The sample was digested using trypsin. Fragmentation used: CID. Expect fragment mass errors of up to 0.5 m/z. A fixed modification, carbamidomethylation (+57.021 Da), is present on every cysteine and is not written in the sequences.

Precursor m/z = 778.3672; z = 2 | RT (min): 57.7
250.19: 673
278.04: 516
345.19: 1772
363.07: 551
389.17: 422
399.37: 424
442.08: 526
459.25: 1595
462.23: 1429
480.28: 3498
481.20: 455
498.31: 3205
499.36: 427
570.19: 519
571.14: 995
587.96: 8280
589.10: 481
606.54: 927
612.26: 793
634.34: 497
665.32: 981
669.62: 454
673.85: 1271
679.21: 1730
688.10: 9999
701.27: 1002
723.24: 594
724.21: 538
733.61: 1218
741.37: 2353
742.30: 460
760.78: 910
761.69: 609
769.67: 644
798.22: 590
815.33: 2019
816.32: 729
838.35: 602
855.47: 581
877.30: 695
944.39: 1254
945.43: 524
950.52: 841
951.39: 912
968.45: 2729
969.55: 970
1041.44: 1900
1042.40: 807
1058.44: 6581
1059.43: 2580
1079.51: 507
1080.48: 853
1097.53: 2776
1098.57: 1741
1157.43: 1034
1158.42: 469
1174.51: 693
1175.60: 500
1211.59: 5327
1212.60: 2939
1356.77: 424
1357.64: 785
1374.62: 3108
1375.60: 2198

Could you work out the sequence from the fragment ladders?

Precursor m/z = 778.3672, charge = 2+, neutral mass = 1554.720 Da.

y-ion series, C-terminus onward, starting at 19.018 (water plus a proton):
y2 345.19: +326.17 = tentatively Y + Y
y3 459.25: +114.06 = N
y5 701.27: +242.02 = possibly E + L/I, or K/Q + N
y6 815.33: +114.06 = N
y7 944.39: +129.06 = E
y8 1058.44: +114.05 = N
y9 1157.43: +98.99 = V
Final y -> MH+: 398.30 = a stretch that the mass alone does not identify

The b series is read from the N-terminus and starts from a proton (1.007):
b(n) 498.31: +497.30 = a stretch that the mass alone does not identify
b(n) 612.26: +113.95 = N
b(n) 741.37: +129.11 = E
b(n) 855.47: +114.10 = N
b(n) 968.45: +112.98 = L/I
b(n) 1097.53: +129.08 = E
b(n) 1211.59: +114.06 = N
b(n) 1374.62: +163.03 = Y
Gap between the last b ion and the whole peptide (MH+, less water): 163.10 = Y

What the steps support is <gap 398.30>VNENLENYY; they leave the rest open. Mass does not tell L from I, so L stands for either.

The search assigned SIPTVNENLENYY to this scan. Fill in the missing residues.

398.30 = SIPT (calculated 398.217)
Peptide mass: 1554.720 Da (calculated).

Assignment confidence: 99%
Interpreted peaks: 1058.44 [y8], 1211.59 [b11], 480.28 [b5-18], 498.31 [b5], 1374.62 [b12], 1212.60 [b11 M+1], 1097.53 [b10], 968.45 [b9], 1059.43 [y8 M+1], 741.37 [b7], 1375.60 [b12 M+1], 815.33 [y6], 1041.44 [y8-17], 345.19 [y2], 1098.57 [b10 M+1], 459.25 [y3], 944.39 [y7], 1157.43 [y9], 701.27 [y5], 571.14 [y4-17], 969.55 [b9 M+1], 951.39 [b9-17], 1080.48 [b10-17], 950.52 [b9-18], 1042.40 [y8-17 M+1], 612.26 [b6], 1357.64 [b12-17], 816.32 [y6 M+1], 838.35 [b8-17], 723.24 [b7-18], 798.22 [y6-17], 855.47 [b8], 442.08 [y3-17], 945.43 [y7 M+1], 570.19 [y4-18], 1079.51 [b10-18], 1158.42 [y9 M+1], 742.30 [b7 M+1], 481.20 [b5-18 M+1], 499.36 [b5 M+1], 1356.77 [b12-18]